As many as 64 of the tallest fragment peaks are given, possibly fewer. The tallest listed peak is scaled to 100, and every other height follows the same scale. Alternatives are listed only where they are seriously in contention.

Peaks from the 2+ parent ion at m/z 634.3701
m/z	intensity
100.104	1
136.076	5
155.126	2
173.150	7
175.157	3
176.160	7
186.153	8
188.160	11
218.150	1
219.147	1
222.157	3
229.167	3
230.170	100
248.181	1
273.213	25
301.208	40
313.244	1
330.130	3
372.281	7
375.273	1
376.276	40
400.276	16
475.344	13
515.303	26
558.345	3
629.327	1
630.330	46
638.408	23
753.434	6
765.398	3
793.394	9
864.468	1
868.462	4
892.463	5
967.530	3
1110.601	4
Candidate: [+229.1629]-AVDDYVK[+229.1629]
ID confidence: high
Formula: C52[13C]8H96N10[15N]2O17 | Calculated monoisotopic mass: 1266.7225 Da | Share of listed intensity explained: 87% | Cleavages seen: 6 of 6 | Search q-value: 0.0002 | Residues the ladder does not order: none
Peak assignments:
100.104	1	n/a
136.076	5	immonium Y
155.126	2	n/a
173.150	7	n/a
175.157	3	n/a
176.160	7	n/a
186.153	8	n/a
188.160	11	n/a
218.150	1	n/a
219.147	1	n/a
222.157	3	n/a
229.167	3	n/a
230.170	100	whole tag
248.181	1	n/a
273.213	25	a1
301.208	40	b1
313.244	1	n/a
330.130	3	int(VDD)
372.281	7	a2
375.273	1	n/a
376.276	40	y1
400.276	16	b2
475.344	13	y2
515.303	26	b3
558.345	3	n/a
629.327	1	n/a
630.330	46	b4
638.408	23	y3
753.434	6	y4
765.398	3	a5
793.394	9	b5
864.468	1	a6
868.462	4	y5
892.463	5	b6
967.530	3	y6
1110.601	4	n/a

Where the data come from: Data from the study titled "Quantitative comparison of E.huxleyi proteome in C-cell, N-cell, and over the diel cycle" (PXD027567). Sample organism: Emiliania huxleyi. Enzyme: trypsin. MS instrument: Q Exactive HF | fragmentation: HCD.